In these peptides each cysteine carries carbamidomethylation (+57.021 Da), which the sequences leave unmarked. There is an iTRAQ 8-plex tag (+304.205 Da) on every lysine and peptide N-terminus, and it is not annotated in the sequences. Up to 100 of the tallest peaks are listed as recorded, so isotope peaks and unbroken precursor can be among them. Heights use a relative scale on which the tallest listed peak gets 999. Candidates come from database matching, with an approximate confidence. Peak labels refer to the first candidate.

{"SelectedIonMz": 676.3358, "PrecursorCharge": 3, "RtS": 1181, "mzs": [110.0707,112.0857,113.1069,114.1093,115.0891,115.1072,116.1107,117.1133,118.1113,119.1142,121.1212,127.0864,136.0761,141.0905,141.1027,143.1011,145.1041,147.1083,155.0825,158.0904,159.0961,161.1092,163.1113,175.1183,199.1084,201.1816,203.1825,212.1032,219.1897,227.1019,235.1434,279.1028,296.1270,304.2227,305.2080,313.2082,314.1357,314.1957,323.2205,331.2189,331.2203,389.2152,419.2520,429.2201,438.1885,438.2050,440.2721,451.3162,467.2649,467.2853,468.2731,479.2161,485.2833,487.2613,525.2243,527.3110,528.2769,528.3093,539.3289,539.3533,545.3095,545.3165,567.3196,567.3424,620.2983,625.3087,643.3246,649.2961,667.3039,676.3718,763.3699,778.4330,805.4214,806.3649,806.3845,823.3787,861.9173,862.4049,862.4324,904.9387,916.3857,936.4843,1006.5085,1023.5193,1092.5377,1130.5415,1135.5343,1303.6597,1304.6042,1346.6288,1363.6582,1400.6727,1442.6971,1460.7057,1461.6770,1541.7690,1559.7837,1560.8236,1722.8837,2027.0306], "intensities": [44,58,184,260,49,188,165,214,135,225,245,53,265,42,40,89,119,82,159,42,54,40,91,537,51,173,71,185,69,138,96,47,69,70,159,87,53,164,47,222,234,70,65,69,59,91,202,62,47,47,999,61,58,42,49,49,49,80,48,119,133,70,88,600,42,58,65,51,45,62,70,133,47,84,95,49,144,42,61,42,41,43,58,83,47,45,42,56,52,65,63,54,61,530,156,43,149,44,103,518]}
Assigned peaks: {"175.1183": "y1", "331.2203": "y2", "545.3165": "y4", "936.4843": "y7", "1023.5193": "y8", "625.3087": "y10 2+", "1363.6582": "y12", "1460.7057": "y13", "1559.7837": "y14", "468.2731": "b1", "567.3424": "b2", "778.4330": "b5", "158.0904": "y1-NH3", "313.2082": "y2-H2O", "314.1957": "y2-NH3", "429.2201": "y3-NH3", "527.3110": "y4-H2O", "806.3845": "y6-NH3", "1135.5343": "y9-NH3", "1346.6288": "y12-NH3", "1442.6971": "y13-H2O", "1541.7690": "y14-H2O", "440.2721": "a1", "539.3533": "a2", "2027.0306": "precursor", "127.0864": "internal PG-CO", "155.0825": "internal PG", "199.1084": "internal PE-CO", "212.1032": "internal PGG", "227.1019": "internal PE", "296.1270": "internal PES-H2O", "314.1357": "internal PES", "479.2161": "internal SIYD", "525.2243": "internal PGGPES", "112.0857": "immonium R-NH3", "136.0761": "immonium Y", "305.2080": "whole tag", "113.1069": "reporter ion", "114.1093": "reporter ion", "115.1072": "reporter ion", "116.1107": "reporter ion", "117.1133": "reporter ion", "118.1113": "reporter ion", "119.1142": "reporter ion", "121.1212": "reporter ion"}
ID: YVPGGPESIYDVDRR
Probability: 99%
PTMs: only the fixed ones
Molecular formula: C83[13C]7H139N24[15N]O28
Monoisotopic mass: 2026.0427 Da
Precursor error: -28.1 ppm
Intensity explained: 67%
Bonds covered: 9 of 14
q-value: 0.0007

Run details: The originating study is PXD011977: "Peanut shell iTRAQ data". The origin of the sample is Arachis hypogaea. Sample details: run type: fraction series; material: shell; extract: high-pH reversed-phase peptide fraction; itraq channels: mixed treatment conditions. The sample was digested using trypsin. The experiment used TripleTOF 5600 as its mass spectrometer.